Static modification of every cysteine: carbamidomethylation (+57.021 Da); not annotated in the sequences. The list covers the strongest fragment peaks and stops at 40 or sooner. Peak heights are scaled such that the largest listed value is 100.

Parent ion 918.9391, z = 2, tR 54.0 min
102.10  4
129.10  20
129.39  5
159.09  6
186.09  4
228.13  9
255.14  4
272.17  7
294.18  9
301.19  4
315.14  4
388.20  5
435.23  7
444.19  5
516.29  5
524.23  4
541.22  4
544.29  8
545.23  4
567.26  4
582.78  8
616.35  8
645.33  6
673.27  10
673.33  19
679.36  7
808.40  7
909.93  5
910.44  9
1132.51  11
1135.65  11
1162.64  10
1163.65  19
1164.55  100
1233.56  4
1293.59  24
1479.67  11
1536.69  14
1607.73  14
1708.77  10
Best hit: KTAGWEPCVEMLYPR (confidence 99%)
Modified residues: only the fixed ones
Chemical formula: C82H125N21O23S2
Calculated monoisotopic mass: 1835.8699 Da
Intensity explained: 66%
Cleavages seen: 10 of 14
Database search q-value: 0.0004
Residues the ladder does not order: P7-V9, M11-L12, P14-R15
Assigned peaks:
272.17: y2
435.23: y3
679.36: y5
808.40: y6
1164.55: y9
582.78: y9++
1293.59: y10
1479.67: y11
1536.69: y12
1607.73: y13
1708.77: y14
301.19: b3
544.29: b5
673.33: b6
255.14: y2-NH3
516.29: a5
645.33: a6
909.93: precursor-H2O++
315.14: int. AGW
444.19: int. AGWE
159.09: W immonium
910.44: precursor-H2O++ isotope

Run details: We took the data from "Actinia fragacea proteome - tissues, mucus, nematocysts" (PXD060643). Biological source: Actinia fragacea. Sample details: extract: SDT buffer protein extract, trypsin digest. Proteolysis: trypsin. The peptide ions were fragmented by HCD; the mass spectrometer was Q Exactive HF.